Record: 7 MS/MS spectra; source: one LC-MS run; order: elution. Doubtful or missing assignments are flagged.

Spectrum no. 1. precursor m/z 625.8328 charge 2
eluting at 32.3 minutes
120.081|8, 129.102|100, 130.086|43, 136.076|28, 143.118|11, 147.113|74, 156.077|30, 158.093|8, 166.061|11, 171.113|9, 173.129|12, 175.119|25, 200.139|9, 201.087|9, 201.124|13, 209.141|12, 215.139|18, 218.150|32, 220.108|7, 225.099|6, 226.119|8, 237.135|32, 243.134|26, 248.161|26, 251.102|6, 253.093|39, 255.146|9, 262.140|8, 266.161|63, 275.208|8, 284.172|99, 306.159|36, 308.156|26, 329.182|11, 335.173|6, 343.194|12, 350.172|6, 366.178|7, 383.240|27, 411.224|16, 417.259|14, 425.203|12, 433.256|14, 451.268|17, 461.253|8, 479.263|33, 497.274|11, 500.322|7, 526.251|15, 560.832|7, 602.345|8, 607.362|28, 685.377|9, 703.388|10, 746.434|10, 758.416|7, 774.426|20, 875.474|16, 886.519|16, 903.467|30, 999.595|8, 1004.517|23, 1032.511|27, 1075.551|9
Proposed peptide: RFINATAEEAK as its M+1 isotope [99%]
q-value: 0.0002; Protein: Signal recognition particle protein (ffh, Q73KX8)
Fragment ions:
- F immonium, 120.081
- y1-H2O, 129.102
- y1-NH3, 130.086
- y1, 147.113
- y2-H2O, 200.139
- y2-NH3, 201.124
- y2, 218.150
- y3-H2O, 329.182
- b6-H2O 2+, 343.194
- b3, 417.259
- b5, 602.345
- b6-H2O, 685.377
- b6, 703.388
- a7, 746.434
- b7, 774.426
- a8, 875.474
- b8, 903.467
- a9, 1004.517
- b9, 1032.511
- y10-H2O, 1075.551

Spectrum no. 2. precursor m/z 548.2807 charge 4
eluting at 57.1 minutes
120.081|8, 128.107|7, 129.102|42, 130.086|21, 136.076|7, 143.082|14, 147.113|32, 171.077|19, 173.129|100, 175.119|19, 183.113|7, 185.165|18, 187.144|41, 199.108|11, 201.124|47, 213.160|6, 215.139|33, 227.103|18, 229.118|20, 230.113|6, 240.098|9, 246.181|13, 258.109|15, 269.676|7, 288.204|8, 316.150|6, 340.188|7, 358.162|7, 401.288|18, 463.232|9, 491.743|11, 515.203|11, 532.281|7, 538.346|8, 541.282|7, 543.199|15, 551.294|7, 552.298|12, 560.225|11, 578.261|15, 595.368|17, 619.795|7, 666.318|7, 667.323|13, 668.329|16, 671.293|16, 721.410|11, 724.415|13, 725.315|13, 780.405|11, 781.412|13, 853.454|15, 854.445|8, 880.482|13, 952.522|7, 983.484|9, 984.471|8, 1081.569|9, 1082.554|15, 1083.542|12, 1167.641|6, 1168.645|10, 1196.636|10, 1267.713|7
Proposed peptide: C[Pyro-carbamidomethyl]RNEKPELVEVEEGHLIR [70%]
Fragment ions:
- y1, 175.119
- y4 2+, 269.676
- y2, 288.204
- y3, 401.288
- a4, 515.203
- y9-H2O 2+, 532.281
- y4, 538.346
- y9 2+, 541.282
- b4, 543.199
- y5, 595.368
- b10 2+, 619.795
- b5, 671.293
- y6, 724.415
- y7, 853.454
- y8, 952.522
- y9, 1081.569

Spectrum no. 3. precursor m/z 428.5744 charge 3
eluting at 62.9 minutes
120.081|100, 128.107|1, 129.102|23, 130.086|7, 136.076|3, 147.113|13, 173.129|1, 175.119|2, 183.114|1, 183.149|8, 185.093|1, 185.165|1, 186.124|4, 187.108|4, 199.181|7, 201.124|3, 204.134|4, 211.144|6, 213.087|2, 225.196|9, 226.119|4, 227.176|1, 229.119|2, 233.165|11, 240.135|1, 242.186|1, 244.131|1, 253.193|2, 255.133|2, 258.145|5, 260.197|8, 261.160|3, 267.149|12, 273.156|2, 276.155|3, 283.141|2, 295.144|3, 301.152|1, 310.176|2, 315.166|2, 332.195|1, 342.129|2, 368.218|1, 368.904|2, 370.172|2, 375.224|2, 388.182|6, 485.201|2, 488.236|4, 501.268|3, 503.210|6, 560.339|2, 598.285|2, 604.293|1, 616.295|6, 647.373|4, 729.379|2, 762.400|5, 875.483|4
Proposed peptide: FFILDSGKDIK as its M+1 isotope [99%]
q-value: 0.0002; Protein: CpXC domain-containing protein (TDE_2183, Q73KN4)
Fragment ions:
- F immonium, 120.081
- y1-H2O, 129.102
- y1-NH3, 130.086
- y1, 147.113
- int GK, 186.124
- int IL-CO, 199.181
- int LD-CO, 201.124
- int IL, 227.176
- int LD, 229.119
- int FI-CO, 233.165
- y2-H2O, 242.186
- int KD, 244.131
- y2, 260.197
- int FI, 261.160
- a2, 267.149
- int SGK, 273.156
- b2, 295.144
- int GKD, 301.152
- y3, 375.224
- int DSGK, 388.182
- y5, 560.339
- y6, 647.373
- y7, 762.400
- y8, 875.483

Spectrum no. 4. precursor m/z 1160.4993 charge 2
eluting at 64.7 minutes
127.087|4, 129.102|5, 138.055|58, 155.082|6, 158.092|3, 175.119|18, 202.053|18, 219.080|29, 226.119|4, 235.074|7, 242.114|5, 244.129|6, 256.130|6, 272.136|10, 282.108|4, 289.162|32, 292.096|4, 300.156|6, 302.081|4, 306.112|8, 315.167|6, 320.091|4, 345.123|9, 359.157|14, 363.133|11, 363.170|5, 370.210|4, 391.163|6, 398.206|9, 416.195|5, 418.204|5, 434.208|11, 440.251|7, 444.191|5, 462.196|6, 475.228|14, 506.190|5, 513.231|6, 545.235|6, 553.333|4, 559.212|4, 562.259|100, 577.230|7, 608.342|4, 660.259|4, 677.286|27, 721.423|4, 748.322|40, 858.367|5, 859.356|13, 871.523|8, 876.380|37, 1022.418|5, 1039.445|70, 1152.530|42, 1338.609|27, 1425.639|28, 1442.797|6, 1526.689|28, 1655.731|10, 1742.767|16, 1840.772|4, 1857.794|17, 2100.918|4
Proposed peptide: AM[Oxidation]SGVDSETSWLYQADSGENR as its M+1 isotope [99%]
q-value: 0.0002; Protein: Protochlamydia outer membrane protein domain-containing protein (TDE_0981, Q73P18)
Fragment ions:
- b2-CH4SO, 155.082
- y1-NH3, 158.092
- y1, 175.119
- b2, 219.080
- int SGV-H2O, 226.119
- int M[Oxidation]S, 235.074
- b3-CH4SO, 242.114
- int SGV, 244.129
- y2-NH3, 272.136
- y2, 289.162
- int M[Oxidation]SG, 292.096
- b3, 306.112
- b4-H2O, 345.123
- int SGVD, 359.157
- b4, 363.133
- int M[Oxidation]SGV, 391.163
- b5-CH4SO, 398.206
- y3, 418.204
- b5-H2O, 444.191
- y4, 475.228
- b6-CH4SO, 513.231
- y5-NH3, 545.235
- y5, 562.259
- b6, 577.230
- y6-NH3, 660.259
- y6, 677.286
- y7, 748.322
- y8-H2O, 858.367
- y8-NH3, 859.356
- y8, 876.380
- y9-NH3, 1022.418
- y9, 1039.445
- y10, 1152.530
- y11, 1338.609
- y12, 1425.639
- y13, 1526.689
- y14, 1655.731
- y15, 1742.767
- y16-NH3, 1840.772
- y16, 1857.794
- y19, 2100.918

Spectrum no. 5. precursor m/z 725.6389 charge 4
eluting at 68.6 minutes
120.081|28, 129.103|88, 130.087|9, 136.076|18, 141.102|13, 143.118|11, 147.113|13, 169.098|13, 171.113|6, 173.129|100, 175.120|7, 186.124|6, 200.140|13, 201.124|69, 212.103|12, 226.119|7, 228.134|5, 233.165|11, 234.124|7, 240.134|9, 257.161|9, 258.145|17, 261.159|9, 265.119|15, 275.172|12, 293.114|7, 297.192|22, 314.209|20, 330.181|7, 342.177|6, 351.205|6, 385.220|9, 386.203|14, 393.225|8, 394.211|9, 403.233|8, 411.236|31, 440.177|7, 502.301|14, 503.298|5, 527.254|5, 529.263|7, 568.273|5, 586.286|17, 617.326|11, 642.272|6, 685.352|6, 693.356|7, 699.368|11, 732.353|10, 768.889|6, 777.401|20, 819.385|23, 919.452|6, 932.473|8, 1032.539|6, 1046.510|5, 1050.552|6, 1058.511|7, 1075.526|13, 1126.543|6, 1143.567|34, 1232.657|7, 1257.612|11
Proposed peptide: SLLFSVKEN[Deamidated]GVGIPAKNPNLSDDVQQK as its M+1 isotope [90%]
Protein: Membrane lipoprotein TmpC, putative (TDE_1950, Q73LB5)
Fragment ions:
- F immonium, 120.081
- y1-H2O, 129.103
- y1-NH3, 130.087
- int PA-CO, 141.102
- int GI-CO, 143.118
- y1, 147.113
- int PA, 169.098
- int GI, 171.113
- a2, 173.129
- int AK, 200.140
- b2, 201.124
- int NP, 212.103
- int NL, 228.134
- int LF-CO, 233.165
- y2-H2O, 257.161
- y2-NH3, 258.145
- int LF, 261.159
- y2, 275.172
- int PAK, 297.192
- b3, 314.209
- y3-H2O, 385.220
- y3-NH3, 386.203
- y3, 403.233
- int PAKN, 411.236
- y4, 502.301
- y5, 617.326
- int PNLSDD, 642.272
- y12 2+, 693.356
- y6, 732.353
- y14-NH3 2+, 768.889
- y14 2+, 777.401
- y7, 819.385
- y8, 932.473
- y9, 1046.510
- y10-NH3, 1126.543
- y10, 1143.567
- b12, 1232.657
- y11, 1257.612

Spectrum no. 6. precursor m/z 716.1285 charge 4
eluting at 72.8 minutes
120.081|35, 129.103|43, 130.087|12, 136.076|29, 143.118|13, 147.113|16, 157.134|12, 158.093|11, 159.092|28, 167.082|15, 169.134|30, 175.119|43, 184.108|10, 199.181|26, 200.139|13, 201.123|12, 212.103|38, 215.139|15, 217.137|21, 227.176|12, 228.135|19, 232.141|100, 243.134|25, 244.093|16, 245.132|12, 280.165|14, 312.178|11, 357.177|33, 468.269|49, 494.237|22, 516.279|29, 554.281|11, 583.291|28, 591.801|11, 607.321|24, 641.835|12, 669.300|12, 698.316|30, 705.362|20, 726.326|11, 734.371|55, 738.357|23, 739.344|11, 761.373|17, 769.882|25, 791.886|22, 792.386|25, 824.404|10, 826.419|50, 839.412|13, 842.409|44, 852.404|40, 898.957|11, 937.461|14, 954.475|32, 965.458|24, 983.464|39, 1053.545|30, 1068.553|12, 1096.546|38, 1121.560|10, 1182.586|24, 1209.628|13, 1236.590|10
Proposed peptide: IMEAHSGLSGLIIENLEVQKDDGVHR as its M+1 isotope [90%]
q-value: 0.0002; Protein: phosphoenolpyruvate mutase (TDE_1413, Q73MU4)
Fragment ions:
- y1-NH3, 158.093
- y1, 175.119
- a2, 217.137
- b2, 245.132
- y2, 312.178
- int IEN, 357.177
- y4, 468.269
- y5, 583.291
- y10 2+, 591.801
- b6, 669.300
- y6, 698.316
- y12 2+, 705.362
- b7, 726.326
- y13-NH3 2+, 761.373
- y13 2+, 769.882
- y7, 826.419
- b8, 839.412
- y8, 954.475
- b10-H2O, 965.458
- b10, 983.464
- y9, 1053.545
- a11, 1068.553
- b11, 1096.546
- y10, 1182.586
- b12, 1209.628

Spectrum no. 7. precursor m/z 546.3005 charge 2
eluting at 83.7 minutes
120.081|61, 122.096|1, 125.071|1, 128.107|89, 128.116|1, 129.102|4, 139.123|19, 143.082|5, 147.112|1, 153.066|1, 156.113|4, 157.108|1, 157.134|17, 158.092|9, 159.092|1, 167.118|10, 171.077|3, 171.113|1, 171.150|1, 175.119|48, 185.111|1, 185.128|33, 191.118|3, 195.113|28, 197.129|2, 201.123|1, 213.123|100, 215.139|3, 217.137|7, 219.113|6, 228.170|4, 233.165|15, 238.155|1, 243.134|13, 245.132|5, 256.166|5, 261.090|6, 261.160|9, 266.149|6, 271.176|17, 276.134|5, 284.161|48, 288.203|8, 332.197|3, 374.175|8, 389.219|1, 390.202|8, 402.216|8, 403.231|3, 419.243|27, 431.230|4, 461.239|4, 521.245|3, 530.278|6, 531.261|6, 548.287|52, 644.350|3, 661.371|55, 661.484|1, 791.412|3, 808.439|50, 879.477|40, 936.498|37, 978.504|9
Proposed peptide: [Acetyl]-IGAFIEMLR [90%]
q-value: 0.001; Protein: (R)-2-hydroxyglutaryl-CoA dehydratase, beta subunit, putative (TDE_0389, Q73QQ4)
Fragment ions:
- F immonium, 120.081
- a1, 128.107
- y1-H2O, 157.108
- y1-NH3, 158.092
- y1, 175.119
- a2, 185.128
- int AF-CO, 191.118
- b2-H2O, 195.113
- b2, 213.123
- int IE-CO, 215.139
- int ML-CO, 217.137
- int AF, 219.113
- int FI-CO, 233.165
- int IE, 243.134
- int ML, 245.132
- a3, 256.166
- int EM, 261.090
- int FI, 261.160
- b3-H2O, 266.149
- y2-NH3, 271.176
- int GAF, 276.134
- b3, 284.161
- y2, 288.203
- int AFI, 332.197
- int IEM, 374.175
- int GAFI, 389.219
- int FIE, 390.202
- y3-NH3, 402.216
- y3, 419.243
- b4, 431.230
- int AFIE, 461.239
- int FIEM, 521.245
- y4-H2O, 530.278
- y4-NH3, 531.261
- y4, 548.287
- y5-NH3, 644.350
- y5, 661.371
- y6-NH3, 791.412
- y6, 808.439
- y7, 879.477
- y8, 936.498

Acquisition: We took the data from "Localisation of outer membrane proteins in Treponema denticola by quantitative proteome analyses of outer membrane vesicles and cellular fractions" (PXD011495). The sample under study is from Treponema denticola ATCC 35405. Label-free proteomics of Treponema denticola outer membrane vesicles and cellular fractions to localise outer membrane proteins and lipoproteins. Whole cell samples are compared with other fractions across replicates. Experimental condition: strain: ATCC 35405. Cleaved with trypsin. Fragmentation: HCD; instrument: Q Exactive.